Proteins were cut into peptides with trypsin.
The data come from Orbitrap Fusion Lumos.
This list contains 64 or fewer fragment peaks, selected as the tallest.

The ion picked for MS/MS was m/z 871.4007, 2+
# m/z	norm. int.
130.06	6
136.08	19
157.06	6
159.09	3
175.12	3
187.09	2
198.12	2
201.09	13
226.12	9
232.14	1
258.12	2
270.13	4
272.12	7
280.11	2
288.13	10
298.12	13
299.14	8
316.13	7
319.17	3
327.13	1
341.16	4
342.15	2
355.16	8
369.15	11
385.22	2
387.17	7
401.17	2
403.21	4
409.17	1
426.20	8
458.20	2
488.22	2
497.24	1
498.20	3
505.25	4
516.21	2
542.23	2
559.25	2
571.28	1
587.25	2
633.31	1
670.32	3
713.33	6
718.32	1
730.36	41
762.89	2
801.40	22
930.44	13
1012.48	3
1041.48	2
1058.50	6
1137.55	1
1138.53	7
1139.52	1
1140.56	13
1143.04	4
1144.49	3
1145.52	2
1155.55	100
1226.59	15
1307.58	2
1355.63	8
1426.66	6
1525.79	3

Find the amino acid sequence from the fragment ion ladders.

The precursor's neutral mass is 1740.787 Da, given m/z 871.4007 and charge 2+.

y-ion series, C-terminus onward, starting at 19.018 (water plus a proton):
y1 175.12: +156.10 = R
y2 232.14: +57.02 = G
y3 319.17: +87.03 = S
y4 505.25: +186.08 = W
y? 633.31: +128.06 = possibly Q, or A + G (order not shown)
y? 730.36: +97.05 = P
y? 801.40: +71.04 = A
y? 930.44: +129.04 = E
y? 1058.50: +128.06 = Q
y? 1155.55: +97.05 = P
y? 1226.59: +71.04 = A
y? 1355.63: +129.04 = E
y? 1426.66: +71.03 = A
Intact peptide (MH+) less the final y ion: 315.13 = possibly E + W (order not shown)

b ions, from the N-terminus, starting at a proton (1.007):
b2 316.13: +315.12 = possibly E + W (order not shown)
b3 387.17: +71.04 = A
b4 516.21: +129.04 = E
b5 587.25: +71.04 = A

Together the steps give [315.12 Da]AEAPQEAP[128.06 Da]WSGR, with each open stretch written as its mass.

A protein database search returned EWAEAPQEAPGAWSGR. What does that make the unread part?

315.12 = EW (calculated 315.122)
128.06 = GA (calculated 128.059)
The whole peptide comes to 1740.786 Da, against 1740.787 measured.

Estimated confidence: 0.99
Annotation: {"imm. W": 159.09, "y1+": 175.12, "int. PQ-CO": 198.12, "int. AE": 201.09, "int. PQ": 226.12, "y2+": 232.14, "int. WA": 258.12, "int. AEA": 272.12, "a2+": 288.13, "b2-H2O+": 298.12, "b2+": 316.13, "y3+": 319.17, "int. PQE": 355.16, "b3-H2O+": 369.15, "b3+": 387.17, "int. EAPQ": 426.20, "int. WAEA": 458.20, "y4-NH3+": 488.22, "b4-H2O+": 498.20, "y4+": 505.25, "b4+": 516.21, "a5+": 559.25, "b5+": 587.25, "y6+": 633.31, "y7-NH3+": 713.33, "y7+": 730.36, "y8+": 801.40, "y9+": 930.44, "y10-NH3+": 1041.48, "y10+": 1058.50, "y11-H2O+": 1137.55, "y11-NH3+": 1138.53, "y11+": 1155.55, "y12+": 1226.59, "y13+": 1355.63, "y14+": 1426.66}